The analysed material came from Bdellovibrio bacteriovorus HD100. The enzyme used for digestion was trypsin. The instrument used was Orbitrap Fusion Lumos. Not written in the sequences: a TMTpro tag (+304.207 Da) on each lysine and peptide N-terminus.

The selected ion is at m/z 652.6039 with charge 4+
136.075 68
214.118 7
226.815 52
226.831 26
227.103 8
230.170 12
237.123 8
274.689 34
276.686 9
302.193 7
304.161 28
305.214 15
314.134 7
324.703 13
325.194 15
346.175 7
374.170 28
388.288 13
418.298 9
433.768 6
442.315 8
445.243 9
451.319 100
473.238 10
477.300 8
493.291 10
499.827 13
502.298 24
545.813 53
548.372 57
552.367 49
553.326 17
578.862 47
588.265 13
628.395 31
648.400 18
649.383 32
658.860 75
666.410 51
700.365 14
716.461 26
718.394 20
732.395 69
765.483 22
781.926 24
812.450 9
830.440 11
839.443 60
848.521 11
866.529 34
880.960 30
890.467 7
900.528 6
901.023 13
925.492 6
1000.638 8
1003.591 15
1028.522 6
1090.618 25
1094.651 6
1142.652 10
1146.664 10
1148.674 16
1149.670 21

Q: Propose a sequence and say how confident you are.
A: TFVLTHSPEFVDTYNTK (prob. 99%)

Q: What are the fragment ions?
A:
* 451.319 = y1+
* 552.367 = y2+
* 276.686 = y2++
* 666.410 = y3+
* 553.326 = b2+
* 765.483 = b4+
* 866.529 = b5+
* 1003.591 = b6+
* 502.298 = b6++
* 1090.618 = b7+
* 545.813 = b7++
* 658.860 = b9++
* 732.395 = b10++
* 781.926 = b11++
* 839.443 = b12++
* 1028.522 = b15++
* 648.400 = y3-H2O+
* 649.383 = y3-NH3+
* 324.703 = y3-H2O++
* 325.194 = y3-NH3++
* 812.450 = y4-NH3+
* 848.521 = b5-H2O+
* 493.291 = b6-H2O++
* 830.440 = b12-H2O++
* 880.960 = b13-H2O++
* 227.103 = int. PE
* 314.134 = int. SPE
* 374.170 = int. PEF
* 473.238 = int. PEFV
* 588.265 = int. PEFVD
* 136.075 = imm(Y)
* 305.214 = whole tag

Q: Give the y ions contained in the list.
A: y1, y2 and y3.

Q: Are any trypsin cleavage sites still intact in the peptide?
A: None.

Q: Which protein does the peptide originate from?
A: Serine aminopeptidase S33 domain-containing protein (Bd0878, Q6MPH6), residues 439 to 455.

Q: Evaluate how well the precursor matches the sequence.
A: The mass error is -0.5 ppm, as the calculated m/z is 652.6042.